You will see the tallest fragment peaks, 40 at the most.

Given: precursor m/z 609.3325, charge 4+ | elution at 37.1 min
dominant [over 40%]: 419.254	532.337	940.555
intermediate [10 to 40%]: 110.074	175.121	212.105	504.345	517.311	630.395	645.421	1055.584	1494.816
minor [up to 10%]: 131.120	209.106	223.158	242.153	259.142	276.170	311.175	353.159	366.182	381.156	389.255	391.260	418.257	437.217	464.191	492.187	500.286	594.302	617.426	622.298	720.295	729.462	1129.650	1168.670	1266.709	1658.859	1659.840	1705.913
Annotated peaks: 175.12 y1 +R, 276.17 y2 +T, 389.26 y3 +L, 517.31 y4 +Q, 630.40 y5 +L, 729.46 y6 +V, 940.56 y8 +PN, 1055.58 y9 +D, 1168.67 y10 +I, 419.25 b1 +(itraq8)-N, 532.34 b2 +L, 645.42 b3 +I, 1129.65 b8, 1266.71 b9 +H, 1494.82 b11 +ID, 1705.91 b13 +PN, 259.14 y2-17, 500.29 y4-17, 1658.86 y15-18, 1659.84 y15-17, 391.26 a1, 504.35 a2, 617.43 a3, 212.11 internal PN, 437.22 internal DAHI, 110.07 H immonium
Putative peptide: (itraq8)-NLILQGDAHIDPNVLQLTR
How sure: 0.99
Next best: none in contention
Theoretical neutral mass: 2433.3647 Da
Error: -26.2 ppm
Explained intensity: 84%
Order not fixed by the main ion series: L4-A8, P12-N13

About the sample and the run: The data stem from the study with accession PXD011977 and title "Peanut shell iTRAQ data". Origin (species): Arachis hypogaea. Experimental condition: run type: fraction series; material: shell; extract: high-pH reversed-phase peptide fraction; itraq channels: mixed treatment conditions. Protease used: trypsin. Recorded on TripleTOF 5600.